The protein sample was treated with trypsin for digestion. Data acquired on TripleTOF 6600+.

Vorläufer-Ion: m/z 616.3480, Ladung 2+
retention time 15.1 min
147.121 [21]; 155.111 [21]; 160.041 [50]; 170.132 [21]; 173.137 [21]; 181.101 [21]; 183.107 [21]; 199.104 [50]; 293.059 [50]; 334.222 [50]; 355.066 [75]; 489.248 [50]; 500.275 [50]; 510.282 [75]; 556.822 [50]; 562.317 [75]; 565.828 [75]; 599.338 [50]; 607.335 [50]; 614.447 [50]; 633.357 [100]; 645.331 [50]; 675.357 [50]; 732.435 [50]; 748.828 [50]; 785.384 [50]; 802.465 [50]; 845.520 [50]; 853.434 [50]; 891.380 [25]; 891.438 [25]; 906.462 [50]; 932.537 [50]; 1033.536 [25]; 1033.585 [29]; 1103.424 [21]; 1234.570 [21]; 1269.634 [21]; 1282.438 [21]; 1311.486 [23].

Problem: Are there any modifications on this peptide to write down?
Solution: No, nothing to report.

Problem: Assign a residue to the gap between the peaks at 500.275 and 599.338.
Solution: Difference 99.063, in line with valine (V) (residue mass 99.068).

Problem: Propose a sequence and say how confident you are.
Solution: TPTSLVAASASVK (very high, 99%)

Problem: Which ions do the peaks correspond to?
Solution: 633.357 -> y7, 562.317 -> y6, 565.828 -> y12 2+, 199.104 -> b2, 500.275 -> b5, 556.822 -> y12-H2O 2+, 599.338 -> b6, 607.335 -> prec-H2O 2+, 732.435 -> y8, 845.520 -> y9, 932.537 -> y10, 1033.585 -> y11

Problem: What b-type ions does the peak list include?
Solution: b2, b5 and b6.

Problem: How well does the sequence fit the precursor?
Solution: Error in ppm: -0.4 (calculated m/z 616.3483).

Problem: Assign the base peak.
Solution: The ion at m/z 633.357 is y7, corresponding to the last 7 residues (AASASVK), charge 1+.

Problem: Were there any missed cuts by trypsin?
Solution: None present.